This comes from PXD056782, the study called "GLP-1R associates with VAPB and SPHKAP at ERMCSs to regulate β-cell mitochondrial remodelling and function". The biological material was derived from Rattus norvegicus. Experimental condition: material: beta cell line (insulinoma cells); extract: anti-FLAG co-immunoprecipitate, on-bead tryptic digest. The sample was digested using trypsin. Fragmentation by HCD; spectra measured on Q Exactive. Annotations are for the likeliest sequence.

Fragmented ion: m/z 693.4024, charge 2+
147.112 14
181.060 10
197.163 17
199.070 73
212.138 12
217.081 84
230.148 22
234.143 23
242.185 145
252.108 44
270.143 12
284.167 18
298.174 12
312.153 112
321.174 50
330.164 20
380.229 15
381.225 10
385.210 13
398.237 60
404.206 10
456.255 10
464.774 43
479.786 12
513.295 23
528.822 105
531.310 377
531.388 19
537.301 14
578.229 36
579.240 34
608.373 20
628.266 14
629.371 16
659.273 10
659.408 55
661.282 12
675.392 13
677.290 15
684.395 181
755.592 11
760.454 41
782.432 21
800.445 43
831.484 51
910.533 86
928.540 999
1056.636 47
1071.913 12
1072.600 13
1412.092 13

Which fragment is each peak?
y(1)+ 147.112
b(2)-H2O+ 199.070
internal TK-H2O 212.138
b(2)+ 217.081
internal TK 230.148
y(2)+ 234.143
internal LK 242.185
internal PAT 270.143
internal PLS 298.174
b(3)-H2O+ 312.153
y(3)+ 321.174
b(3)+ 330.164
internal KPAT 398.237
y(9)++ 464.774
y(5)-H2O+ 513.295
y(10)++ 528.822
y(5)+ 531.310
b(5)-H2O+ 537.301
internal PATKPL 608.373
y(6)+ 659.408
p-H2O++ 684.395
y(7)+ 760.454
y(8)+ 831.484
y(9)-H2O+ 910.533
y(9)+ 928.540
y(10)+ 1056.636

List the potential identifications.
ESLKPATKPLSSK
Match confidence: 99%